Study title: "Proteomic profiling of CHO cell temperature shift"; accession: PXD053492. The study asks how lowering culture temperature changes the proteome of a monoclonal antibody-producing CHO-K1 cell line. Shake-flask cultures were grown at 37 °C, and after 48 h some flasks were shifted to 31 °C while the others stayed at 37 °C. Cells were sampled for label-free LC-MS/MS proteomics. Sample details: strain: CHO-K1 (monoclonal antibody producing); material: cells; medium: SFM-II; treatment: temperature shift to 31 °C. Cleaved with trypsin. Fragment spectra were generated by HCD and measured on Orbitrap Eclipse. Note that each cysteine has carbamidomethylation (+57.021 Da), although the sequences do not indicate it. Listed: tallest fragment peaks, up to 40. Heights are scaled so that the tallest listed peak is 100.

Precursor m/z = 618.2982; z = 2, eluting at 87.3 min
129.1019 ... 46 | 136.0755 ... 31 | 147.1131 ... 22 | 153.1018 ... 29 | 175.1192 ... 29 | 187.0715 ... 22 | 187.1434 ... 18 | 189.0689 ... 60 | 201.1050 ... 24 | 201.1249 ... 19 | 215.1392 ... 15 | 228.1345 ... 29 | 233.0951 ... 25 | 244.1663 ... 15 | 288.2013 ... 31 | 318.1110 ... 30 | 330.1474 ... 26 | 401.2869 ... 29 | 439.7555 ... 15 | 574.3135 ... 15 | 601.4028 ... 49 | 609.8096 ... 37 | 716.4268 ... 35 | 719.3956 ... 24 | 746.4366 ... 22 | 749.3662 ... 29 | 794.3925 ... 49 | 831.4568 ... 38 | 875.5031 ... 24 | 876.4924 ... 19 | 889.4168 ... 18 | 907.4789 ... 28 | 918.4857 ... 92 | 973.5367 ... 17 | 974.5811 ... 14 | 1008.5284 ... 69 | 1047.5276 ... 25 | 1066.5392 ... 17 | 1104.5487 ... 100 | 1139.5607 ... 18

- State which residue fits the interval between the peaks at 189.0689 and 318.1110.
  Delta = 129.0421; match: glutamate (E) (residue mass 129.0426).

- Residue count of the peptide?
  Number of residues: 11.

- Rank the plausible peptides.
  {"MGESDDSILRL": "very high"}

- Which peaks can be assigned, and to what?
  - b2, 189.0689
- y2, 288.2013
- b3, 318.1110
- y3, 401.2869
- y5, 601.4028
- y6, 716.4268
- y7, 831.4568
- y8, 918.4857
- y9, 1047.5276
- y10, 1104.5487

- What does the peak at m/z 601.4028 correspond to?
  That peak, m/z 601.4028, is y5: the last 5 residues (SILRL), charge 1+.

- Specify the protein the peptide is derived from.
  40S ribosomal protein S21 (Rps21, G3HGW7), residues 62 to 72.